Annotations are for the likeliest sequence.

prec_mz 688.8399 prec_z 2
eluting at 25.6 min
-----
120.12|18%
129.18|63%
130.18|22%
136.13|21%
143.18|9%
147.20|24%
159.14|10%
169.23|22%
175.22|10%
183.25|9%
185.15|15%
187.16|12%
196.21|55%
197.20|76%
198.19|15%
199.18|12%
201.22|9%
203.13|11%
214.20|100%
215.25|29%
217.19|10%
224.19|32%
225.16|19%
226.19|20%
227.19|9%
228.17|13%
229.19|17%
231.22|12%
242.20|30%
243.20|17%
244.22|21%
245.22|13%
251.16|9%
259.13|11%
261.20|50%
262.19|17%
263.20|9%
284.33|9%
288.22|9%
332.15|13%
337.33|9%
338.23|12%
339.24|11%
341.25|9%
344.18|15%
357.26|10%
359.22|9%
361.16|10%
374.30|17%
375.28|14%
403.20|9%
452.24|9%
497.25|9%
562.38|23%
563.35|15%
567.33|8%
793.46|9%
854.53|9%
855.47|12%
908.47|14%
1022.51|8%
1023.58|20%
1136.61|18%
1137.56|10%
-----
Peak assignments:
147.20: y1
261.20: y2
374.30: y3
562.38: y5
1022.51: y9
242.20: b2
129.18: y1-H2O
244.22: y2-NH3
357.26: y3-NH3
224.19: b2-H2O
338.23: b3-NH3
452.24: b4-H2O
567.33: b5-H2O
854.53: b8-H2O
855.47: b8-NH3
214.20: a2
337.33: b3-H2O or y6-H2O^2
Candidate: QIIDDTEGMLNK, probability 99%
Modifications: none | Molecular formula: C57H97N15O22S | Error: -0.1 ppm | Backbone bonds with an ion: 6 of 11 | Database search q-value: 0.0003 | Protein match: Kinectin isoform X1 (LOC409414, A0A7M7L2R2) | Taxon: Apis mellifera

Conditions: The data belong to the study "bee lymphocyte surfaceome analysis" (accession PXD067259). The material is from Apis mellifera. Recorded for this sample: material: hemocytes; extract: cell-surface tryptic shaving peptides. Proteins were subjected to digestion with trypsin. Mass spectrometer Orbitrap Exploris 240, fragmentation HCD. Low-resolution MS/MS; allow 0.5 m/z on fragment masses.